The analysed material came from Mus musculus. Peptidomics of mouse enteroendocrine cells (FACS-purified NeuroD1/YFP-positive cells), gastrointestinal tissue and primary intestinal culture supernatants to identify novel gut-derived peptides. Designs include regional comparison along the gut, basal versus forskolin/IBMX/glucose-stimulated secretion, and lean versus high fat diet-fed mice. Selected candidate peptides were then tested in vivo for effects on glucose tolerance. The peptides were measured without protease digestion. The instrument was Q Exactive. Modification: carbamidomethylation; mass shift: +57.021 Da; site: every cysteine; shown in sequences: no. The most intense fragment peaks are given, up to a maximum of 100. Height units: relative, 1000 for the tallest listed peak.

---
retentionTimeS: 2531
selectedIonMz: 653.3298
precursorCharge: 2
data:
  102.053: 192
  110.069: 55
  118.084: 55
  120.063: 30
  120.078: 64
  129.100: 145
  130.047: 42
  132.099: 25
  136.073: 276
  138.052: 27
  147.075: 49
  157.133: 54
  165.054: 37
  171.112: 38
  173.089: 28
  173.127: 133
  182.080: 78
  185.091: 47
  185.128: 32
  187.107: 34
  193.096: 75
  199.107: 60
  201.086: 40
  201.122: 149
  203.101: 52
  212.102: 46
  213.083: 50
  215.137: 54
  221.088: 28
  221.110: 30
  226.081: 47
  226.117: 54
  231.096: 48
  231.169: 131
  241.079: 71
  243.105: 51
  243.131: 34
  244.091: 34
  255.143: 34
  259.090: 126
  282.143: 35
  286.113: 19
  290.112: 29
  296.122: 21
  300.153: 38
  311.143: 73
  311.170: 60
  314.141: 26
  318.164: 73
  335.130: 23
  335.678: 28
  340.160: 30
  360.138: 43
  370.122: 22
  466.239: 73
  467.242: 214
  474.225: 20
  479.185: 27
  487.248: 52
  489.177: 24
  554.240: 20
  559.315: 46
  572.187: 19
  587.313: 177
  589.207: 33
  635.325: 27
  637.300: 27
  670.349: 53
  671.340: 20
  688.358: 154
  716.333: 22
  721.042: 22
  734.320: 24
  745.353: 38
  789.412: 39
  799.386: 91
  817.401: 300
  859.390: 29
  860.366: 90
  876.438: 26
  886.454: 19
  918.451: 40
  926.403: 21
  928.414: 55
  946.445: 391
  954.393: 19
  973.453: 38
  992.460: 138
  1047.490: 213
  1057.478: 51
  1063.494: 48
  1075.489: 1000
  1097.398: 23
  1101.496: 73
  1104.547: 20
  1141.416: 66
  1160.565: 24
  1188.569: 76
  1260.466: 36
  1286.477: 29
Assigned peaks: y2+ = 231.169, b4+ = 474.225, b5+ = 587.313, b6+ = 688.358, b7+ = 817.401, b8+ = 946.445, b9+ = 1075.489, b10+ = 1188.569, b6-H2O+ = 670.349, b6-NH3+ = 671.340, b6-H2O++ = 335.678, b7-H2O+ = 799.386, b9-H2O+ = 1057.478, a5+ = 559.315, a7+ = 789.412, a8+ = 918.451, a9+ = 1047.490, TEE internal = 360.138, TEEE internal = 489.177, Imm-E = 102.053
Proposed peptides: {"RSETITEEELV": 0.99}
Modifications: none | Molecular formula: C54H92N14O23 | Precursor mass error: -0.7 ppm | Share of listed intensity explained: 43% | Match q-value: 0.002 | Neutral mass: 1304.645 Da | Residues the ladder does not order: R1-T4